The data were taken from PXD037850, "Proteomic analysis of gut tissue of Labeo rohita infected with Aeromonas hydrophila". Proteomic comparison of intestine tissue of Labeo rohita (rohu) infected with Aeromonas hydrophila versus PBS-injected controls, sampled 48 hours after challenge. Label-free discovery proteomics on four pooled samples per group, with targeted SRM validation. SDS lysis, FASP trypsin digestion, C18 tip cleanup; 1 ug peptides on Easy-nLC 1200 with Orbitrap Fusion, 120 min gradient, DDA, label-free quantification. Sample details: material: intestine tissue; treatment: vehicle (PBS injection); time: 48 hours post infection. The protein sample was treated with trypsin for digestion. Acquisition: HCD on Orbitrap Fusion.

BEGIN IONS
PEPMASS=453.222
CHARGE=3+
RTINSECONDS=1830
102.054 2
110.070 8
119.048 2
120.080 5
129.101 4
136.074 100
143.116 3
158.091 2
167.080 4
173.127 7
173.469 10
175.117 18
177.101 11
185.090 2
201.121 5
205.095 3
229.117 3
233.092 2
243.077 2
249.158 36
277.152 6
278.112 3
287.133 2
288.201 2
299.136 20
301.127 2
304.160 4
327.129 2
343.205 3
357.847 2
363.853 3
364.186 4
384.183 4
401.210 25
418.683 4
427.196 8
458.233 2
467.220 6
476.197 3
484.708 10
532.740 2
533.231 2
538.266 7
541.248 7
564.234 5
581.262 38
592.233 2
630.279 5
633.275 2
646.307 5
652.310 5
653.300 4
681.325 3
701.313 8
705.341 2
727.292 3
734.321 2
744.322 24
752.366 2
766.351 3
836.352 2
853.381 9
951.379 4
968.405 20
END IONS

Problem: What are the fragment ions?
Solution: {"y(1)": 175.117, "y(2)": 304.160, "y(3)": 401.210, "y(4)": 538.266, "y(5)": 652.310, "y(6)": 766.351, "y(7)": 853.381, "y(7)^2+": 427.196, "y(8)": 968.405, "y(8)^2+": 484.708, "y(9)^2+": 541.248, "b(2)": 277.152, "y(1)-17": 158.091, "y(2)-17": 287.133, "y(3)-17": 384.183, "y(7)-17": 836.352, "y(7)-17^2+": 418.683, "y(8)-17": 951.379, "y(8)-17^2+": 476.197, "y(9)-17^2+": 532.740, "a(2)": 249.158, "internal-ID-28": 201.121, "internal-ID": 229.117, "Imm-E": 102.054, "Imm-H": 110.070, "Imm-Y": 136.074}

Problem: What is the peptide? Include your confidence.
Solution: IYIDSNNHPER (99%)

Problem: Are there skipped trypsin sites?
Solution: Zero missed sites.

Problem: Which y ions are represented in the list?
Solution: y1, y2, y3, y4, y5, y6, y7, y8 and y9.

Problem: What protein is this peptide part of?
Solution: Clathrin heavy chain (ROHU_012175, A0A498LJQ6), residues 891 to 901.

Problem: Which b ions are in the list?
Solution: b2.